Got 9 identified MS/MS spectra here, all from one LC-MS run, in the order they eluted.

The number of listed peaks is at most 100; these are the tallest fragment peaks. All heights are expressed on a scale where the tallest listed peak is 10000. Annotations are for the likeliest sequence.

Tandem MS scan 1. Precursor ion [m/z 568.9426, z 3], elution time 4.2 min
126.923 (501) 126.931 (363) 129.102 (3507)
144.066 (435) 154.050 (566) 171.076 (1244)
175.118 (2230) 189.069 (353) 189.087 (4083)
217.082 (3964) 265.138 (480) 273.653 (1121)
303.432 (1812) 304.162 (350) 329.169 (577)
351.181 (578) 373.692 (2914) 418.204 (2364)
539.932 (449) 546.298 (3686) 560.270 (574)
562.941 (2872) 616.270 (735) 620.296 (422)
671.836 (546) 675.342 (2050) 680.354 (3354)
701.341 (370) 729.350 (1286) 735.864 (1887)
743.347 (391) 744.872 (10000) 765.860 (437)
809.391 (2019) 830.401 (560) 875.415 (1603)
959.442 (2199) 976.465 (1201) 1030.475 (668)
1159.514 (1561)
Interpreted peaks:
y1 +R 175.118
y2 +E 304.162
y3 +N 418.204
y4 +K 546.298
y4(2+) 273.653
y5 +E 675.342
y6(2+) +A 373.692
y7 +E 875.415
y8 +T 976.465
y11(2+) +NRI 680.354
y12(2+) +E 744.872
y13(2+) +E 809.391
y13(3+) 539.932
b2 +SE 217.082
b5 +ENR 616.270
b6 +I 729.350
b7 +T 830.401
b8 +E 959.442
b9 +A 1030.475
b10 +E 1159.514
b12(2+) +KN 701.341
b13(2+) +E 765.860
y4-NH3(2+) 265.138
y5-H2O(2+) 329.169
y11-NH3(2+) 671.836
y12-H2O(2+) 735.864
a2 189.087
precursor-H2O(3+) 562.941
Possible peptides:
  SEENRITEAEKNER [0.99]
Chemical formula: C67H113N23O29 | Explained intensity: 84% | Residues the ladder does not order: N4-R5

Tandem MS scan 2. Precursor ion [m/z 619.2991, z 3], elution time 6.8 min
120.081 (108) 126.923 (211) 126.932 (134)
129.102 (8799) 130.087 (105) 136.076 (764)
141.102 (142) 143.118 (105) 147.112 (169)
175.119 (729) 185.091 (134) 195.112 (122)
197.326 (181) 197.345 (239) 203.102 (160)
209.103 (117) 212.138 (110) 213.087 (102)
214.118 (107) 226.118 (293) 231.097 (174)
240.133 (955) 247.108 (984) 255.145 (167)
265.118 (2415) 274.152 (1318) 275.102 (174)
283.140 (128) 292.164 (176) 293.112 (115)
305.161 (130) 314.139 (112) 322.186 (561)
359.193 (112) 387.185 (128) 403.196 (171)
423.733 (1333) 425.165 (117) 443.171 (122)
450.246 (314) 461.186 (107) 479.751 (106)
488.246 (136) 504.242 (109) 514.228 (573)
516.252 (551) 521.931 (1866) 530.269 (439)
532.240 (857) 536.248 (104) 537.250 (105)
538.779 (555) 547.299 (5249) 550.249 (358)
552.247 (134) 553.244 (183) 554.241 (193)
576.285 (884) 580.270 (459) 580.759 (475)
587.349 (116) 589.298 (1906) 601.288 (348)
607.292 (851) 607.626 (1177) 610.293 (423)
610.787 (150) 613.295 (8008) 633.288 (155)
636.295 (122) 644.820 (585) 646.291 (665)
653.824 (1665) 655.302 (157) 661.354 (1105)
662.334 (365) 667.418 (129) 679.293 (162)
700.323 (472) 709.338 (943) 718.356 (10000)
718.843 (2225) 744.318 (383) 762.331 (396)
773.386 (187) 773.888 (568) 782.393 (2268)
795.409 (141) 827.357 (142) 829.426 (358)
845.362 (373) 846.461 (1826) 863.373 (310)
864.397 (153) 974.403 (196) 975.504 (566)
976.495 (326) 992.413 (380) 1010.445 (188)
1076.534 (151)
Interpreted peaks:
y1 +R 175.119
y2 +F 322.186
y3 +Q 450.246
y4 +P 547.299
y4(2+) 274.152
y5 +N 661.354
y6 +G 718.356
y7 +K 846.461
y7(2+) 423.733
y8 +E 975.504
y8(2+) 488.246
y9 +T 1076.534
y9(2+) 538.779
y10(2+) +T 589.298
y11(2+) +E 653.824
y13(2+) +KE 782.393
y13(3+) 521.931
y14(3+) +Y 576.285
b2 +EY 293.112
b4 +KE 550.249
b5 +E 679.293
b8 +TTE 1010.445
b11(2+) +KGN 655.302
y2-NH3 305.161
y4-NH3 530.269
y7-NH3 829.426
y11-H2O(2+) 644.820
y12-H2O(2+) 709.338
y13-H2O(2+) 773.386
y13-NH3(2+) 773.888
b2-H2O 275.102
b3-H2O 403.196
b4-H2O 532.240
b6-H2O 762.331
b7-H2O 863.373
b8-H2O 992.413
b11-H2O(2+) 646.291
a2 265.118
precursor-H2O(3+) 613.295
internal-TT-H2O 185.091
internal-TT 203.102
internal-ET-H2O 213.087
internal-PQ 226.118
internal-ET 231.097
internal-YK 292.164
internal-TEK 359.193
internal-KEE 387.185
internal-EETT 461.186
Imm-F 120.081
Imm-Y 136.076
Possible peptides:
  EYKEETTEKGNPQFR [0.99]
Chemical formula: C80H122N22O29 | Explained intensity: 68% | Residues the ladder does not order: K3-E4

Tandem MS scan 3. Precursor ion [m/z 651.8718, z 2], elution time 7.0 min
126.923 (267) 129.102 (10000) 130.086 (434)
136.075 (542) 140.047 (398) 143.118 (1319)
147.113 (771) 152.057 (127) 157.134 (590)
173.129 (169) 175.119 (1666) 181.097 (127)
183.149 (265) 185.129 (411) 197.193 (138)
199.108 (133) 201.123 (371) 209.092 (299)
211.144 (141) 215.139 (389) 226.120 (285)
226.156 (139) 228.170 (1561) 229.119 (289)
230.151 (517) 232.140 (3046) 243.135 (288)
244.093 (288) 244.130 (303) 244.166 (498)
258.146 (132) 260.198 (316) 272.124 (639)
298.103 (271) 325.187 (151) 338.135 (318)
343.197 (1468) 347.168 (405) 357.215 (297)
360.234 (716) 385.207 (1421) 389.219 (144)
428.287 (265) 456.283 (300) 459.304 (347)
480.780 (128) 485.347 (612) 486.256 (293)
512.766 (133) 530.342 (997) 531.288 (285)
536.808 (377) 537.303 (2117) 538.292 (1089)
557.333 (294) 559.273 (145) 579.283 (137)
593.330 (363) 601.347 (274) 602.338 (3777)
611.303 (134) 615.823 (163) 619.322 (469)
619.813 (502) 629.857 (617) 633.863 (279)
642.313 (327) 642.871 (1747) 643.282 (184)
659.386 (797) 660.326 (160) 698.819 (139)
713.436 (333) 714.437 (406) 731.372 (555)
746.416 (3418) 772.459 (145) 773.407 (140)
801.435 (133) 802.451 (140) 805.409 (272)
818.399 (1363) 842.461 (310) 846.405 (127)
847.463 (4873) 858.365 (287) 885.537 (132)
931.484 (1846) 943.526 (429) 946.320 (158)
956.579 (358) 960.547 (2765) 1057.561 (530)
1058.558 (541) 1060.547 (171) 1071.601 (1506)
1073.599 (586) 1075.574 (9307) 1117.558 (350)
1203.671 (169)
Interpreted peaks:
y1 +R 175.119
y3 +GK 360.234
y4 +V 459.304
y5 +A 530.342
y6 +E 659.386
y7 +S 746.416
y8 +T 847.463
y9 +L 960.547
y9(2+) 480.780
y10 +D 1075.574
y10(2+) 538.292
y11 +K 1203.671
y11(2+) 602.338
b2 +VK 228.170
b3 +D 343.197
b4 +L 456.283
b5 +T 557.333
b7 +SE 773.407
y10-H2O 1057.561
y10-NH3 1058.558
y11-H2O(2+) 593.330
b2-NH3 211.144
b3-H2O 325.187
a4 428.287
precursor-H2O(2+) 642.871
internal-DL-CO 201.123
internal-LT 215.139
internal-DL 229.119
internal-KD 244.130
internal-KDL 357.215
Possible peptides:
  VKDLTSEAVGKR [0.99]
Chemical formula: C55H99N17O19 | Explained intensity: 48% | Residues the ladder does not order: G10-K11

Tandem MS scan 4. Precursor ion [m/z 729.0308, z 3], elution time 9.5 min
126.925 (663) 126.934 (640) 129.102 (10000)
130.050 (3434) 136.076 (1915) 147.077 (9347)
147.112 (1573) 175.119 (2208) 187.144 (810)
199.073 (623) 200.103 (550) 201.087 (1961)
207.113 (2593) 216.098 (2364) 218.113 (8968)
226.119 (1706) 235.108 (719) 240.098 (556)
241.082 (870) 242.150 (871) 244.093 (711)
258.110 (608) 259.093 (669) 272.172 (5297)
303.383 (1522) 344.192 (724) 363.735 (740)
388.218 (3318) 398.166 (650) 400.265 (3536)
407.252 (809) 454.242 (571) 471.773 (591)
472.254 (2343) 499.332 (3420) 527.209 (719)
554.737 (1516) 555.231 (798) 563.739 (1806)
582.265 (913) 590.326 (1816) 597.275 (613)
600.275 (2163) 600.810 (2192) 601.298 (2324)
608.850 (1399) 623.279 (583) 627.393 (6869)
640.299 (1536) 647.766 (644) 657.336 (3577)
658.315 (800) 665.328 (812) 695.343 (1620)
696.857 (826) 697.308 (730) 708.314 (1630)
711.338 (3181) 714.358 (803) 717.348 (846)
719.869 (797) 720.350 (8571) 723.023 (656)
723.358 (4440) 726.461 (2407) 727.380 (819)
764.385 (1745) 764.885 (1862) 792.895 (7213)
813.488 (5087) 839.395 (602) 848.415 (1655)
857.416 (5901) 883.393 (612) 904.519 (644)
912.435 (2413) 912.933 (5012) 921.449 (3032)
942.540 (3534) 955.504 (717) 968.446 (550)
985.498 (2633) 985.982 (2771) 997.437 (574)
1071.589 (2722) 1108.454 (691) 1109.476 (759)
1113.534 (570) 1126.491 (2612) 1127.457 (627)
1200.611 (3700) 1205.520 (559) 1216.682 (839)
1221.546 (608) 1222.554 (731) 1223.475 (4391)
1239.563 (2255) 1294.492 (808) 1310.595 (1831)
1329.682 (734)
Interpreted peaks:
y1 +R 175.119
y2 +P 272.172
y3 +K 400.265
y4 +V 499.332
y5 +Q 627.393
y6 +V 726.461
y6(2+) 363.735
y7 +S 813.488
y7(2+) 407.252
y8 +E 942.540
y8(2+) 471.773
y9 +E 1071.589
y10 +E 1200.611
y10(2+) 600.810
y11 +E 1329.682
y11(2+) 665.328
y13(2+) +PT 764.385
y14(2+) +G 792.895
y15(2+) +E 857.416
y16(2+) +Q 921.449
y17(2+) +K 985.498
y17(3+) 657.336
y18(3+) +N 695.343
b2 +TN 216.098
b3 +K 344.192
b4 +Q 472.254
b5 +E 601.298
b6 +G 658.315
y15-H2O(2+) 848.415
y16-H2O(2+) 912.435
y16-NH3(2+) 912.933
b2-NH3 199.073
b4-H2O 454.242
b6-H2O 640.299
b8-NH3 839.395
b9-NH3 968.446
precursor-H2O(3+) 723.023
precursor-NH3(3+) 723.358
internal-QE-H2O 240.098
internal-EE-H2O 241.082
internal-QE 258.110
internal-EE 259.093
y13(2+) M+1 764.885
Possible peptides:
  TNKQEGPTEEEESVQVKPR [0.99]
Chemical formula: C90H149N27O36 | Explained intensity: 49% | Residues the ladder does not order: P7-T8

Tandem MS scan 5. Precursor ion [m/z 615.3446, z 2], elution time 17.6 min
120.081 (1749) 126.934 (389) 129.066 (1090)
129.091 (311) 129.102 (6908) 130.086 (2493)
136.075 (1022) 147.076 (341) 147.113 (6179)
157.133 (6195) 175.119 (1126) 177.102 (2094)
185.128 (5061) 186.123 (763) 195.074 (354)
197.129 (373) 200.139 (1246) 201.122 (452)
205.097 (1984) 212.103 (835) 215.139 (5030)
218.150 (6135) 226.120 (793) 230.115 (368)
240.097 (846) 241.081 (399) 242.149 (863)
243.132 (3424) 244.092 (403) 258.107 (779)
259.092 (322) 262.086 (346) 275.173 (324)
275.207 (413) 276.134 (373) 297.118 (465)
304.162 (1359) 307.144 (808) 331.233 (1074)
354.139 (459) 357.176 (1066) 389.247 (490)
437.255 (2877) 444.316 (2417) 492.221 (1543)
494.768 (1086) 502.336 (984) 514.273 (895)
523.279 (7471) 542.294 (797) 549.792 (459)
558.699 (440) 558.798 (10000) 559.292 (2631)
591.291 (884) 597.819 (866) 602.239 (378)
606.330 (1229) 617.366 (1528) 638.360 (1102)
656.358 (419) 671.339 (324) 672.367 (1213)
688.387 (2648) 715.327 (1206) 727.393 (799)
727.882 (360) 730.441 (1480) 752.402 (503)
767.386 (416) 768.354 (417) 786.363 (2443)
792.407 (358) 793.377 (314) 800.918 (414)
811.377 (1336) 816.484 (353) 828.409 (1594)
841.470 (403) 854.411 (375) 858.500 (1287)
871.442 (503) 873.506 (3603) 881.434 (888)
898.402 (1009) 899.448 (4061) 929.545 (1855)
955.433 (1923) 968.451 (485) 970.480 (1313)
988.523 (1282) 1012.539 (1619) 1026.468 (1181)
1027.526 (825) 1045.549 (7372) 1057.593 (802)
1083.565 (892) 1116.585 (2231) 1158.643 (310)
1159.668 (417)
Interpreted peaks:
y1 +K 147.113
y2 +A 218.150
y3 +L 331.233
y4 +L 444.316
y6 +ED 688.387
y7 +K 816.484
y8 +G 873.506
y8(2+) 437.255
y9 +D 988.523
y9(2+) 494.768
y10 +G 1045.549
y10(2+) 523.279
y11 +A 1116.585
y11(2+) 558.798
b2 +LA 185.128
b3 +G 242.149
b4 +D 357.176
b6 +GK 542.294
b7 +E 671.339
b8 +D 786.363
b9 +L 899.448
b10 +L 1012.539
b11 +A 1083.565
y1-H2O 129.102
y1-NH3 130.086
y2-H2O 200.139
y2-NH3 201.122
y10-H2O(2+) 514.273
y11-H2O(2+) 549.792
b8-H2O 768.354
b9-H2O 881.434
a2 157.133
precursor-H2O(2+) 606.330
internal-AG 129.066
internal-GK 186.123
internal-AGD 244.092
Possible peptides:
  LAGDGKEDLLAK [0.90]
Chemical formula: C53H92N14O19 | Explained intensity: 61% | Residues the ladder does not order: none

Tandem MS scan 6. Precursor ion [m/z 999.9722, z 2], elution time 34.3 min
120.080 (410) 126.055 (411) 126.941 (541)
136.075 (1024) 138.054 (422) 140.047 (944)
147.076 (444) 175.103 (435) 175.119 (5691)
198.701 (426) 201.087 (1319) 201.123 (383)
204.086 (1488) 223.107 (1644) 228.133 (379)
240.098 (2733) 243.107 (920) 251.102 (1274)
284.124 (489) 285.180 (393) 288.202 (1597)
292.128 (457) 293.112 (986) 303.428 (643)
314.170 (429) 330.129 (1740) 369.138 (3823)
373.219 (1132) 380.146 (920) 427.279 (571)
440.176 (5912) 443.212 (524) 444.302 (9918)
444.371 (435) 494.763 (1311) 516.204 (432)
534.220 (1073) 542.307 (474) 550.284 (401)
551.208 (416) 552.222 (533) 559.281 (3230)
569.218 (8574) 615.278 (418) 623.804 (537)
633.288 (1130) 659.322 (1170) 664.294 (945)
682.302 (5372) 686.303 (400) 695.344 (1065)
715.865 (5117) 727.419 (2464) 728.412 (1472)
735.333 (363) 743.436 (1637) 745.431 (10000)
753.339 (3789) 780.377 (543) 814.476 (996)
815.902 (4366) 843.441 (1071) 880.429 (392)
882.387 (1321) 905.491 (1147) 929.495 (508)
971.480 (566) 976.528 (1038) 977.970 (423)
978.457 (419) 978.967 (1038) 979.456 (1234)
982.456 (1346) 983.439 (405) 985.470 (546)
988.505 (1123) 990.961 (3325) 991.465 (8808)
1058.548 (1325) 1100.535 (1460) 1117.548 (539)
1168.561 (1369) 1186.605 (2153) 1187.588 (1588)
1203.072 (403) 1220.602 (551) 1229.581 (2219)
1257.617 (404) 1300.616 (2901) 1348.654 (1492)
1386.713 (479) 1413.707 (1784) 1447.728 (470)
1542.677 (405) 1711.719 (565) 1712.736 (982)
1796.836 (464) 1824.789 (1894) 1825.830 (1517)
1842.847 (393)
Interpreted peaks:
y1 +R 175.119
y2 +I 288.202
y3 +R 444.302
y6 +SVD 745.431
y8 +QD 988.505
y8(2+) 494.763
y9 +E 1117.548
y9(2+) 559.281
y10(2+) +E 623.804
y11(2+) +A 659.322
y12(2+) +L 715.865
y13(2+) +E 780.377
y14(2+) +A 815.902
y15(2+) +E 880.429
b2 +[Gln->pyro-Glu]-QQ 240.098
b3 +E 369.138
b4 +A 440.176
b5 +E 569.218
b6 +L 682.302
b7 +A 753.339
b8 +E 882.387
b15 1711.719
b16 +I 1824.789
y3-NH3 427.279
y4-NH3 542.307
y6-H2O 727.419
y6-NH3 728.412
y7-NH3 843.441
y8-NH3 971.480
y9-NH3 1100.535
y9-H2O(2+) 550.284
y10-NH3 1229.581
y11-NH3 1300.616
y12-NH3 1413.707
b5-H2O 551.208
b6-H2O 664.294
b7-H2O 735.333
precursor-H2O(2+) 990.961
precursor-NH3(2+) 991.465
internal-EA 201.087
internal-AEL 314.170
internal-EAE 330.129
internal-EAEL 443.212
b15 M+1 1712.736
Possible peptides:
  [Gln->pyro-Glu]-QQEAELAEEQDSVDRIR [0.99]
Chemical formula: C81H131N25O34 | Explained intensity: 71% | Residues the ladder does not order: Q1-Q2, Q10-D11, S12-D14

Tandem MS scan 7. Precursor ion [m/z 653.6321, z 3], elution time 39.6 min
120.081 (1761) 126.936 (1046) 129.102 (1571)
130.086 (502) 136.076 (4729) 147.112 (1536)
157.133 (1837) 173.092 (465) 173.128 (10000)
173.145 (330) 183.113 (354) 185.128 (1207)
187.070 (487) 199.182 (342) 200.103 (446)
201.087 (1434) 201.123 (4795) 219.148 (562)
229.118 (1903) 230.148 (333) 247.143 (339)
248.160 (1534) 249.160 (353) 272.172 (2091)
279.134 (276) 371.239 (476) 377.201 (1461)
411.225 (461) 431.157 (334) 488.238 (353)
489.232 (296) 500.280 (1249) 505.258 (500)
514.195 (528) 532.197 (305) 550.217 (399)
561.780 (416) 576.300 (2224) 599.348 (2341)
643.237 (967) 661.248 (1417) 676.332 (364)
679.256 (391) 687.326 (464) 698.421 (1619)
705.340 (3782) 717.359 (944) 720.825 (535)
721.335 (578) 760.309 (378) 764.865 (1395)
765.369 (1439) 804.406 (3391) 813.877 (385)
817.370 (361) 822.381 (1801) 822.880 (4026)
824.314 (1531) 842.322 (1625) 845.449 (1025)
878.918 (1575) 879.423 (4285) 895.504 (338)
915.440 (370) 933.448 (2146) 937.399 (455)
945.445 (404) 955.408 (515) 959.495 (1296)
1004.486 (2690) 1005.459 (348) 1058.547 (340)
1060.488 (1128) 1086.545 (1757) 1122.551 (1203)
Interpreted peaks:
y1 +K 147.112
y3 +TE 377.201
y4 +Q 505.258
y5 +A 576.300
y6 +E 705.340
y7 +V 804.406
y8 +E 933.448
y9 +A 1004.486
b5 550.217
b6 +E 679.256
b7 +Y 842.322
b8 +I 955.408
y1-H2O 129.102
y1-NH3 130.086
y4-NH3 488.238
y6-H2O 687.326
b4-H2O 431.157
b6-H2O 661.248
b7-H2O 824.314
b8-H2O 937.399
Imm-Y 136.076
Possible peptides:
  ETAM[Oxidation]TEYIAEVEAQTEK [0.98]
Chemical formula: C82H131N19O34S | Explained intensity: 32% | Residues the ladder does not order: E1-T5, T15-E16

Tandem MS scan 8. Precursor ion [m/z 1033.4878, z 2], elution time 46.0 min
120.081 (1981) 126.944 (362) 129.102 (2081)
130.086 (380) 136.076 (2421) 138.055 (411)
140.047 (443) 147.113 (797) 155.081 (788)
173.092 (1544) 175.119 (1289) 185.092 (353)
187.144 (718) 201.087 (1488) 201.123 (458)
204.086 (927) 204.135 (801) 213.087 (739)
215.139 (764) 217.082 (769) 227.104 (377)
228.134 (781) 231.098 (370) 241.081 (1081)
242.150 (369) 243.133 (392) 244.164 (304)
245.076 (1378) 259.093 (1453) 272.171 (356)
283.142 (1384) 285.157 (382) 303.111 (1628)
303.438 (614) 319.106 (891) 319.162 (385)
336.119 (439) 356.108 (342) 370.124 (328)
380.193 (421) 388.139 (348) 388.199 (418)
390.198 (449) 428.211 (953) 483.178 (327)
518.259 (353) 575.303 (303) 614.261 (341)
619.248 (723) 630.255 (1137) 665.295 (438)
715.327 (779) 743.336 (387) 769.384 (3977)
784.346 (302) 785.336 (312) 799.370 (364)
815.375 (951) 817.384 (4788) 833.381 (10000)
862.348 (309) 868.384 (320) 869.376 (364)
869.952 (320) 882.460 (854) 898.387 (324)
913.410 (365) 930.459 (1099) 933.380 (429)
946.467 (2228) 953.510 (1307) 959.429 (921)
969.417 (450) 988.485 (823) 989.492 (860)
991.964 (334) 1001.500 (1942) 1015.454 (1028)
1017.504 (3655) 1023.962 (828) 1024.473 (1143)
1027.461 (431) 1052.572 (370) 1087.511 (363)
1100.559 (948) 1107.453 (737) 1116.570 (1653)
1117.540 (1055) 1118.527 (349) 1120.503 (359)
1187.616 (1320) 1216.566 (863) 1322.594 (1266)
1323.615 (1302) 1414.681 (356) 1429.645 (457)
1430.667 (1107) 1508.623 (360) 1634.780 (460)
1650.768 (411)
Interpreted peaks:
y1 +K 147.113
y2 +G 204.135
y3 +D 319.162
y4 +A 390.198
y5 +Q 518.259
y6 +M[Oxidation] 665.295
y8 +PA 833.381
y9 +L 946.467
y10 +A 1017.504
y11 +V 1116.570
y12 +A 1187.616
y14 +DQ 1430.667
y16 +GY 1650.768
b3 +GMN 303.111
b11 1120.503
y1-H2O 129.102
y1-NH3 130.086
y8-CH4SO 769.384
y8-H2O 815.375
y10-CH4SO 953.510
y11-CH4SO 1052.572
y16-NH3(2+) 817.384
y18-H2O(2+) 930.459
b6-NH3 619.248
b8-NH3 862.348
b9-NH3 933.380
b12-NH3 1216.566
precursor-H2O(2+) 1024.473
internal-NL 228.134
internal-AVA 242.150
internal-NLG 285.157
internal-GYD 336.119
internal-PAM[Oxidation]QAD 630.255
Imm-Y 136.076
Possible peptides:
  GMNLGYDQAVALPAM[Oxidation]QADGK [0.99]
Chemical formula: C87H140N24O30S2 | Explained intensity: 52% | Residues the ladder does not order: G1-N3, G5-Y6, D7-Q8, P13-A14

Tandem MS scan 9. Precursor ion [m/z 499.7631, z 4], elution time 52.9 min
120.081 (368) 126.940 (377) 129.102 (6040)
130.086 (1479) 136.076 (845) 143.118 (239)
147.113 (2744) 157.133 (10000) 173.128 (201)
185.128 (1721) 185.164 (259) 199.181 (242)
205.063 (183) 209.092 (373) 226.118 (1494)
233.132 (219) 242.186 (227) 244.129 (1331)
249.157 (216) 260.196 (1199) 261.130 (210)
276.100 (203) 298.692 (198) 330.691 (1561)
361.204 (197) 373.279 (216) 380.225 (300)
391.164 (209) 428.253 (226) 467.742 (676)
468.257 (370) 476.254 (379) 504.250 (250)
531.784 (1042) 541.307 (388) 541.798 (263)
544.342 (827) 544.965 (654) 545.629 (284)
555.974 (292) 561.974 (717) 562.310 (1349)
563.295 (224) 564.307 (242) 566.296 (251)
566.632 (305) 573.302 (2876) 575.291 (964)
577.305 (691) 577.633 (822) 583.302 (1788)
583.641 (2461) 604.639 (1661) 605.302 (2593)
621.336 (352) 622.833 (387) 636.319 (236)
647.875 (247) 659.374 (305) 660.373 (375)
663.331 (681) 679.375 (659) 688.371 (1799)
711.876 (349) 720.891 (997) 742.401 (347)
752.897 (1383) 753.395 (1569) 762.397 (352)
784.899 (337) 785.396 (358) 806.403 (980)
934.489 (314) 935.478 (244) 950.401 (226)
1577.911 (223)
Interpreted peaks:
y1 +K 147.113
y2 +L 260.196
y3 +L 373.279
y5 +GN 544.342
y6 +D 659.374
y10(2+) 531.784
y11(2+) +M[Oxidation] 605.302
y14(2+) +M[Oxidation]IV 784.899
y15(3+) +K 566.296
y16(3+) +D 604.639
b2 +AI 185.128
b4 +DK 428.253
b5 +M[Oxidation] 575.291
b6 +I 688.371
b8 +VM[Oxidation] 934.489
b8(2+) 467.742
y1-H2O 129.102
y1-NH3 130.086
y2-H2O 242.186
y11-CH4SO(2+) 573.302
y14-CH4SO(2+) 752.897
a2 157.133
a6 660.373
internal-M[Oxidation]G 205.063
internal-DK 244.129
internal-DKM[Oxidation] 391.164
internal-IDKM[Oxidation] 504.250
y15(3+) M+1 566.632
y14-CH4SO(2+) M+1 753.395
y14(2+) M+1 785.396
Possible peptides:
  AIDKM[Oxidation]IVM[Oxidation]GSKMDGNLLK [0.85]
  AIDKM[Oxidation]IVMGSKM[Oxidation]DGNLLK [0.15]
The doubt is over which residue is modified.
Chemical formula: C84H150N22O27S3 | Explained intensity: 64% | Residues the ladder does not order: A1-I2, G9-M12, G14-N15

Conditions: Enzyme used for proteolysis: trypsin. The experiment used HCD for fragmentation.